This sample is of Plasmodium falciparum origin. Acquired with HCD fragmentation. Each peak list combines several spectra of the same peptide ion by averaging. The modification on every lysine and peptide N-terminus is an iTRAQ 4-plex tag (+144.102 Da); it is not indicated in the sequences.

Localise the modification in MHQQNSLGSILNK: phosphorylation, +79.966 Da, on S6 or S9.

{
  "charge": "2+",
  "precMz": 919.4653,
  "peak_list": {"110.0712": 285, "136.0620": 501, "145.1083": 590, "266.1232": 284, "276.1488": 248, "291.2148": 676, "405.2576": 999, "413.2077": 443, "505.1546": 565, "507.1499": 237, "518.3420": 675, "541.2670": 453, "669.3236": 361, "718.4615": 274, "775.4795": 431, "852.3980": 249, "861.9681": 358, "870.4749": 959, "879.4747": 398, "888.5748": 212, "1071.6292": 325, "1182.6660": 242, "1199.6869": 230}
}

It is S6, and not S9, that fits y5 at 718.4615 and y6 at 775.4795. Site assignment: S6 (MHQQNS[+79.9663]LGSILNK).

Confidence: high, 99%
Peak identities: y1 at 291.21, y2 at 405.26, y3 at 518.34, y5 at 718.46, y6 at 775.48, b1 at 276.15, b2 at 413.21, b3 at 541.27, b4 at 669.32, y9-H3PO4 at 1071.63, y10-H3PO4 at 1199.69, b6-H3PO4 at 852.40, precursor-H3PO4^2 at 870.47, internal-HQ at 266.12, imm(H) at 110.07, whole tag at 145.11